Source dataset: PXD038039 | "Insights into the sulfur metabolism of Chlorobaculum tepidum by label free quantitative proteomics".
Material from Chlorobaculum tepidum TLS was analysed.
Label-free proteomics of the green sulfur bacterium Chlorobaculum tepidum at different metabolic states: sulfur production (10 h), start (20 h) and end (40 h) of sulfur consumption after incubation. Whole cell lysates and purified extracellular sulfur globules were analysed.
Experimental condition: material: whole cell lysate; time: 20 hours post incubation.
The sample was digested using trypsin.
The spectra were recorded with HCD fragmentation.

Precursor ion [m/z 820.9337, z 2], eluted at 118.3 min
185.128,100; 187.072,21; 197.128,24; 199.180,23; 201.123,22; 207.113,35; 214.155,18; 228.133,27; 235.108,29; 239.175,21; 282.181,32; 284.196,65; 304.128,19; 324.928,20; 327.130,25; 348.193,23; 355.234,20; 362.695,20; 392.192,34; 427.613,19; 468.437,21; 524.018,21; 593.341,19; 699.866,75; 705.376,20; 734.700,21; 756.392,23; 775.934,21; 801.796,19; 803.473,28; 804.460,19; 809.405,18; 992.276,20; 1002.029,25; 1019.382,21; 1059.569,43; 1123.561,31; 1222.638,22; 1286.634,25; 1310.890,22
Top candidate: IAVAYSGGLDTSVM[+15.9949]IK
Conf.: probable
Modified residues: oxidation on M14 | Cleavages seen: 6 of 15 | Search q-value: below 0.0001 | Organism: Chlorobaculum tepidum | Measured neutral mass: 1639.853 Da | Stretches of unproven order: I1-A2, S6-L9, D10-T11, S12-K16
Fragment ions: 185.13 is b2; 228.13 is int(GGL); 284.20 is b3; 355.23 is b4; 593.34 is y5; 809.41 is y7; 1059.57 is y11-CH4SO; 1123.56 is y11; 1286.63 is y12